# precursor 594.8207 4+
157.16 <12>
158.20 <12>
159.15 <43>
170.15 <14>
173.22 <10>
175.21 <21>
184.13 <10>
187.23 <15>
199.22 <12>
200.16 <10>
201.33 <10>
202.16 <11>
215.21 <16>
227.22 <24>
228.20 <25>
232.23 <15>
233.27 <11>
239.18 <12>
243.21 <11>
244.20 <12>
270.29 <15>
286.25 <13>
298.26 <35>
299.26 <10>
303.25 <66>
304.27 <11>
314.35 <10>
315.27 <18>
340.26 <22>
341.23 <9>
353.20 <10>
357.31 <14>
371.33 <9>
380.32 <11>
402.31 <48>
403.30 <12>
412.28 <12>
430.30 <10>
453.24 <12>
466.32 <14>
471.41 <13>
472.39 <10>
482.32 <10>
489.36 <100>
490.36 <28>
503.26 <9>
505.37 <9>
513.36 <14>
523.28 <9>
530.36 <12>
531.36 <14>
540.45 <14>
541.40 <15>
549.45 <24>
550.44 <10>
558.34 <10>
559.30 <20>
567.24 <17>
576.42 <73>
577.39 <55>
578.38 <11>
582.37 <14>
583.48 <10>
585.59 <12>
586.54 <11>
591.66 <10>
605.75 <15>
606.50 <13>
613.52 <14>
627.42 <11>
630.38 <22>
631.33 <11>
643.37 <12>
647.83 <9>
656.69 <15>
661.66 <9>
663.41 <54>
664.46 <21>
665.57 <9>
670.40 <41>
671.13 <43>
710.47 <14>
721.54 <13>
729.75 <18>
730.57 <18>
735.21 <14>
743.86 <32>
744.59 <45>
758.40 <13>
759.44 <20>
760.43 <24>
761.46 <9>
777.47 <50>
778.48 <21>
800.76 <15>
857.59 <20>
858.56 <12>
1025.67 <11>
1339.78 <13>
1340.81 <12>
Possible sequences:
1) WKDTVKPEILEFLNSSSVAGR - very high
Chemical formula: C107H170N28O33
Calculated monoisotopic mass: 2375.2485 Da
Bond coverage: 16 of 20
Source protein: Dynamin-type G domain-containing protein (Tb07.22O10.400, Q57XN3)
Species: Trypanosoma brucei
Precursor neutral mass: 2375.254 Da
Peak assignments: 175.21 y1 | 232.23 y2 | 303.25 y3 | 402.31 y4 | 489.36 y5 | 576.42 y6 | 663.41 y7 | 777.47 y8 | 315.27 b2 | 430.30 b3 | 531.36 b4 | 630.38 b5 | 758.40 b6 | 549.45 b9 2+ | 1339.78 b11 | 670.40 b11 2+ | 743.86 b12 2+ | 800.76 b13 2+ | 857.59 b14 2+ | 157.16 y1-H2O | 215.21 y2-NH3 | 286.25 y3-NH3 | 558.34 y6-H2O | 559.30 y6-NH3 | 759.44 y8-H2O | 760.43 y8-NH3 | 298.26 b2-NH3 | 412.28 b3-H2O | 513.36 b4-H2O | 159.15 immonium W | 403.30 y4 isotope | 490.36 y5 isotope | 631.33 b5 isotope | 664.46 y7 isotope | 778.48 y8 isotope | 1340.81 b11 isotope

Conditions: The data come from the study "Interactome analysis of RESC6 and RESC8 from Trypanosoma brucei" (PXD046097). The biological material was derived from Trypanosoma brucei. The study asks how the organizer protein RESC14 shapes protein interactions within the RNA editing substrate binding complex in Trypanosoma brucei mitochondria. RESC6 and RESC8 were TurboID-tagged in a RESC14 RNAi background, biotinylated mitochondrial proteins were pulled down with streptavidin, and the parental 29-13 cells served as the negative control. Recorded for this sample: strain: procyclic form 29-13; material: mitochondrial extract; extract: streptavidin pulldown of biotinylated proteins; genotype: RESC6-TurboID, RESC14 RNAi. Proteolysis was carried out with trypsin. Instrument: Orbitrap Fusion Lumos (fragmentation by HCD). The fragment scans are low resolution (about ±0.5 m/z).